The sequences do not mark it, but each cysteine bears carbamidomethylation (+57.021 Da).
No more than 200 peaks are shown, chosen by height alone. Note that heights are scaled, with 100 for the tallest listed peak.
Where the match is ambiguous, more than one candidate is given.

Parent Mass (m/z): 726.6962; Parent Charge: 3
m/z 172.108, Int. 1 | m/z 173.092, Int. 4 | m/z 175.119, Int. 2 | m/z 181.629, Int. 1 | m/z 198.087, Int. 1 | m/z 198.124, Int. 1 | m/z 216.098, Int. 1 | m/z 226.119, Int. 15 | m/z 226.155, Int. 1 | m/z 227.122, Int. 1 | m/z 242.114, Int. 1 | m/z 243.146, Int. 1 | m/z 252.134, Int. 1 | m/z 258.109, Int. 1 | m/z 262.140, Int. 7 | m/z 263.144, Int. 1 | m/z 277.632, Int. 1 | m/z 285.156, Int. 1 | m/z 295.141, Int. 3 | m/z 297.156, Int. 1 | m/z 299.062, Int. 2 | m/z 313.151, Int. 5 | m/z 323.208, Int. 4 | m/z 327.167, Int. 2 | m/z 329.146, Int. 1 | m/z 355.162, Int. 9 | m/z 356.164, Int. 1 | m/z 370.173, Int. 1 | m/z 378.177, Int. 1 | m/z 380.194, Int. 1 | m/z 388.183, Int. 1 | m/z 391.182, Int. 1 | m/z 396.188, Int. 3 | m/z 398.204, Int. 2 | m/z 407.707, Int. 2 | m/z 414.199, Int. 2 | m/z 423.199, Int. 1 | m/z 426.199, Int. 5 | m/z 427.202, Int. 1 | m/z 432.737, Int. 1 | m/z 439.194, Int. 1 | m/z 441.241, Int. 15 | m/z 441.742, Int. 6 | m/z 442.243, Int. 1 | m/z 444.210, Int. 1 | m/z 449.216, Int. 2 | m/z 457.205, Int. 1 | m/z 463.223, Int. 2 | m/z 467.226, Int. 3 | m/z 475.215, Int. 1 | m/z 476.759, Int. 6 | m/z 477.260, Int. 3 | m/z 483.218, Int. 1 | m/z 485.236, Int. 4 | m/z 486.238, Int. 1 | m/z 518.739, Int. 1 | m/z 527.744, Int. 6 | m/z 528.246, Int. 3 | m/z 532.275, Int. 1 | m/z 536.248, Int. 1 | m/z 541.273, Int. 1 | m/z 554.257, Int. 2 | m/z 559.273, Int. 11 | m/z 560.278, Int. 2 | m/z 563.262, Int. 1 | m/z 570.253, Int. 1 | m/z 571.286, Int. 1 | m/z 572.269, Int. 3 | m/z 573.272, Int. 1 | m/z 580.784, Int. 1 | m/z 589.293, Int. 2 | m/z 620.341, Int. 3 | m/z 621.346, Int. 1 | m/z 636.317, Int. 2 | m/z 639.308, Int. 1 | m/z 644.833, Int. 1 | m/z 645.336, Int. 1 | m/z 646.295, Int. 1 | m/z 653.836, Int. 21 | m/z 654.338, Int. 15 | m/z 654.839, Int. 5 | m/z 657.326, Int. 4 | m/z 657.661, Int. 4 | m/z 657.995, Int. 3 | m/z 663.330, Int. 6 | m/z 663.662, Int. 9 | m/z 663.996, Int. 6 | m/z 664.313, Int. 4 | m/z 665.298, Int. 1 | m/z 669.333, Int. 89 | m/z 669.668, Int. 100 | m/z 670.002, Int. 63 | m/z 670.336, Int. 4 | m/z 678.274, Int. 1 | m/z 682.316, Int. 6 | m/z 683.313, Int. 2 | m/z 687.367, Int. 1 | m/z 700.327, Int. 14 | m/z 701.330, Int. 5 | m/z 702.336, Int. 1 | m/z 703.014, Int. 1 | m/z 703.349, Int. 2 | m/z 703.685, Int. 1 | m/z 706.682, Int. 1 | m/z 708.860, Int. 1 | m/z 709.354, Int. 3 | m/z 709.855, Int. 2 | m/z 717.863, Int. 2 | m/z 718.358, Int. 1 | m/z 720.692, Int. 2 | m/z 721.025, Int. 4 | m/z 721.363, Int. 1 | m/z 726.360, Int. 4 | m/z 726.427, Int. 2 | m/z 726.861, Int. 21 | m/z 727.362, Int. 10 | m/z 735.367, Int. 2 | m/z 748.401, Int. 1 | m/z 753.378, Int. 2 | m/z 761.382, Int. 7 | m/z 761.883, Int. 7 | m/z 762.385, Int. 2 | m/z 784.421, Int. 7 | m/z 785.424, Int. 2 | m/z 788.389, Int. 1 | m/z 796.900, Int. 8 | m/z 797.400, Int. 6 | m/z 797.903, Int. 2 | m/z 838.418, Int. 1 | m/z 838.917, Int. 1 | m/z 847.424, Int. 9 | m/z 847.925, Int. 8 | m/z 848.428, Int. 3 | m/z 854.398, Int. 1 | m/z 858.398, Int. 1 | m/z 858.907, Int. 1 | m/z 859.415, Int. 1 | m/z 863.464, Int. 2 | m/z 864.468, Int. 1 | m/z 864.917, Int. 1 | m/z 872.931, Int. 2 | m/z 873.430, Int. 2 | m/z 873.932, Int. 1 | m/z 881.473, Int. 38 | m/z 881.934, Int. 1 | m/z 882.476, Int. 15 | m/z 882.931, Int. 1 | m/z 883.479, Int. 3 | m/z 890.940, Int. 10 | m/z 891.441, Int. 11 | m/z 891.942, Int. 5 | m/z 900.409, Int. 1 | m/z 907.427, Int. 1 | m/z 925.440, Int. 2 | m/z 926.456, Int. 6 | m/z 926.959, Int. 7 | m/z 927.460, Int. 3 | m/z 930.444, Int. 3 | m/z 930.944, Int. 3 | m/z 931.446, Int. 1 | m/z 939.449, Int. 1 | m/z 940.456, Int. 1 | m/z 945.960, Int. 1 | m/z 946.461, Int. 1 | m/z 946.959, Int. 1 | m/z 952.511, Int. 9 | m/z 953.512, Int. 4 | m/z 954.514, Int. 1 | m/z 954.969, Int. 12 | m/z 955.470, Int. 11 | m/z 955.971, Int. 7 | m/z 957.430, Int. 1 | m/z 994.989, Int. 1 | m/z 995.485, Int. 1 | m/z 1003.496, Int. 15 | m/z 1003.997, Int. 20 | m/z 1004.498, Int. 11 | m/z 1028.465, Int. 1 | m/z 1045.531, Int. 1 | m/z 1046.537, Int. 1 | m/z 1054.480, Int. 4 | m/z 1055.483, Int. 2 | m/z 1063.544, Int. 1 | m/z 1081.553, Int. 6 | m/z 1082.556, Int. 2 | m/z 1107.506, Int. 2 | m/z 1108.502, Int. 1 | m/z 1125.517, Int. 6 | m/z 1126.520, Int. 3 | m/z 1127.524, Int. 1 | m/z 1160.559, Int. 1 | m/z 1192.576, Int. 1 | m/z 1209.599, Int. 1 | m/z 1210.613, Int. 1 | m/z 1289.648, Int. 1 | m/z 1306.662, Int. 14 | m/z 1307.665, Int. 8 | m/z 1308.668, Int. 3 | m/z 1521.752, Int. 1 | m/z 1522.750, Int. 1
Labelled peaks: y20³⁺ 13C (669.67); y20³⁺ (669.33); y20³⁺ 13C2 (670.00); y8 (881.47); y12²⁺ (653.84); y20²⁺ 13C (1004.00); y12²⁺ 13C (654.34); y20²⁺ (1003.50); y8²⁺ (441.24); internal QP (226.12); y8 13C (882.48); y12 (1306.66); y19²⁺ (954.97); y5 (559.27); y20²⁺ 13C2 (1004.50); y17²⁺ 13C (891.44); y19²⁺ 13C (955.47); y17²⁺ (890.94); y9 (952.51); internal PQE (355.16); y16²⁺ (847.42); y12 13C (1307.67); y15²⁺ (796.90); y16²⁺ 13C (847.93); y7 (784.42); y18²⁺ 13C (926.96); y14²⁺ (761.38); y19²⁺ 13C2 (955.97); y14²⁺ 13C (761.88); y2 (262.14); y15²⁺ 13C (797.40); y8²⁺ 13C (441.74); y18²⁺ (926.46); y9²⁺ (476.76); y10 (1081.55); y17²⁺ 13C2 (891.94); y12²⁺ 13C2 (654.84); internal PQEA (426.20); internal SQP (313.15); b6 (485.24); b2 (173.09); b8 (657.33); internal PPK (323.21); y20³⁺ 13C3 (670.34); precursor-NH3³⁺ (721.03); y9 13C (953.51); internal PPKPAE (620.34); y18²⁺ 13C2 (927.46); y13-NH3²⁺ (709.35); y16²⁺ 13C2 (848.43); y8 13C2 (883.48); y12 13C2 (1308.67); y9²⁺ 13C (477.26); internal SQP-H2O (295.14); b6-H2O (467.23); y8-H2O (863.46); precursor-H2O³⁺ (720.69); y10 13C (1082.56); y15²⁺ 13C2 (797.90); y7 13C (785.42); y14²⁺ 13C2 (762.39); y5 13C (560.28); y13²⁺ (717.86); y13-NH3²⁺ 13C (709.86); internal PGAST (414.20); y21³⁺ 13C (703.35); b5 (398.20); b4 (327.17); internal QP-CO (198.12); y19-NH3²⁺ (946.46); internal PQE 13C (356.16); y20-NH3²⁺ (994.99); y13²⁺ 13C (718.36); y21³⁺ 13C2 (703.69); y17-H2O²⁺ (881.93); y6 (687.37); precursor-NH3³⁺ 13C (721.36); y16-NH3²⁺ (838.92); y14 (1521.75); internal QP 13C (227.12); y20-NH3²⁺ 13C (995.49); y21³⁺ (703.01); y13-H2O²⁺ (708.86); y12-H2O²⁺ (644.83); b5-H2O (380.19); internal SQ (216.10); y4-H2O (444.21); b6 13C (486.24); internal QE (258.11); internal PPKPAE 13C (621.35); y9 13C2 (954.51); y11-NH3 (1192.58); b10-H2O (854.40); y19-H2O²⁺ (945.96); y14 13C (1522.75); y10-H2O (1063.54); y19-NH3²⁺ 13C (946.96); y10-H2O²⁺ (532.28); internal SQ-H2O (198.09); internal QEA (329.15); y3 (391.18); internal TASQ (388.18); y12-NH3 (1289.65); y16-H2O²⁺ (838.42); y8²⁺ 13C2 (442.24); internal QPQE (483.22); b3-H2O (252.13); internal PQEA 13C (427.20); b8-H2O (639.31); y2 13C (263.14); y12-H2O²⁺ 13C (645.34); internal PK (226.16); y15-NH3²⁺ (788.39); y8-H2O 13C (864.47)
Candidate: ATPGASTASQPQEAPPKPAEDK (confident, 99%)
Mods: none
Monoisotopic mass: 2177.0600 Da

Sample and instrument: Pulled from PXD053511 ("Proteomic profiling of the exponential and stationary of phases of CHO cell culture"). Species sampled: Cricetulus griseus. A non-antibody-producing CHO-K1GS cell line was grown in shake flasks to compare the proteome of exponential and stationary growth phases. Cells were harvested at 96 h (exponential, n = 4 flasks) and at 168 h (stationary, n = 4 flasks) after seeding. The sample: strain: CHO-K1GS (non-antibody producing); material: cell pellet; medium: CD FortiCHO with 4 mM L-glutamine; treatment: cycloheximide before harvest; dose: 100 µg/ml for 5 min; time: 96 h (exponential phase). The proteins underwent trypsin digestion. Tandem mass spectra were obtained on Orbitrap Eclipse by means of HCD fragmentation.